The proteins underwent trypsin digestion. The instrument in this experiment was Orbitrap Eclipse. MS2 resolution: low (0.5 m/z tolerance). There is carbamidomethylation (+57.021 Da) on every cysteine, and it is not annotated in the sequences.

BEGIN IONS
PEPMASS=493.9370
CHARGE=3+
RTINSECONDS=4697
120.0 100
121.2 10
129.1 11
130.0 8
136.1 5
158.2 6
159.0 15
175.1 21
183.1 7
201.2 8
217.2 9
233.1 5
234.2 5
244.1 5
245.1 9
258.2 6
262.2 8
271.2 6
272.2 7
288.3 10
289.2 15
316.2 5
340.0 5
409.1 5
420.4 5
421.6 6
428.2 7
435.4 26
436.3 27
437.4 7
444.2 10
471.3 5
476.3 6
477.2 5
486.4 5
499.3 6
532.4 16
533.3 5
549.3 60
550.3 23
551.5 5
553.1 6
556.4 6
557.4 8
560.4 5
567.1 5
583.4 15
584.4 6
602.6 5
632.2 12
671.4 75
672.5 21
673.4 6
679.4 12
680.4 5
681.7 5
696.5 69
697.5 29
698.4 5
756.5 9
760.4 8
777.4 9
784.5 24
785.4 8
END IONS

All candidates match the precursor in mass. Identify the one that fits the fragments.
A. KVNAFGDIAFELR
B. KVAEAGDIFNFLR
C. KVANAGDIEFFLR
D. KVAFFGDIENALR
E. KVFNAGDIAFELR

B, that is, KVAEAGDIFNFLR. Ion matches (b and y): 4 for A, 10 for B, 4 for C, 4 for D and 6 for E.

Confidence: almost certain, 99%
Matched peaks: 175.1 [y1+], 288.3 [y2+], 435.4 [y3+], 549.3 [y4+], 696.5 [y5+], 499.3 [b5+], 556.4 [b6+], 671.4 [b7+], 784.5 [b8+], 158.2 [y1-NH3+], 532.4 [y4-NH3+], 679.4 [y5-NH3+], 120.0 [immonium F], 533.3 [y4-NH3+ isotope], 550.3 [y4+ isotope], 672.5 [b7+ isotope], 680.4 [y5-NH3+ isotope], 697.5 [y5+ isotope], 785.4 [b8+ isotope]